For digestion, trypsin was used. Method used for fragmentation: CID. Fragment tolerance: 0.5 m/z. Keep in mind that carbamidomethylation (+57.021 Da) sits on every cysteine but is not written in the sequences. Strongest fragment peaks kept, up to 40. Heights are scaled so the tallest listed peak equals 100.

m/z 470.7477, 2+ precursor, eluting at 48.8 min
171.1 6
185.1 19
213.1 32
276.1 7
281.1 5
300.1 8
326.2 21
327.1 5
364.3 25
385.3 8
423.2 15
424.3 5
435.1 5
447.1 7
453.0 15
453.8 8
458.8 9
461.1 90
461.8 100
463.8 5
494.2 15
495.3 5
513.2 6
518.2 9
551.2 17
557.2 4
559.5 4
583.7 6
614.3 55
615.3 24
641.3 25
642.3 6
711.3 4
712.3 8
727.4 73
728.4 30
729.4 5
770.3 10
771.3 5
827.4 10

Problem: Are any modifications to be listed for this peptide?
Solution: No, none.

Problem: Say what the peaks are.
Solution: 276.1 = y2 +TR; 423.2 = y3 +F; 494.2 = y4 +A; 641.3 = y5 +F; 770.3 = y6 +E; 827.4 = y7 +G; 171.1 = b2 +LG; 300.1 = b3 +E; 447.1 = b4 +F; 518.2 = b5 +A; 461.8 = precursor-H2O 2+; 424.3 = y3 isotope; 495.3 = y4 isotope; 642.3 = y5 isotope; 771.3 = y6 isotope

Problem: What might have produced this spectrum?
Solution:
#1 LGEFAFTR, 99%

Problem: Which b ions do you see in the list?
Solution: b2, b3, b4 and b5.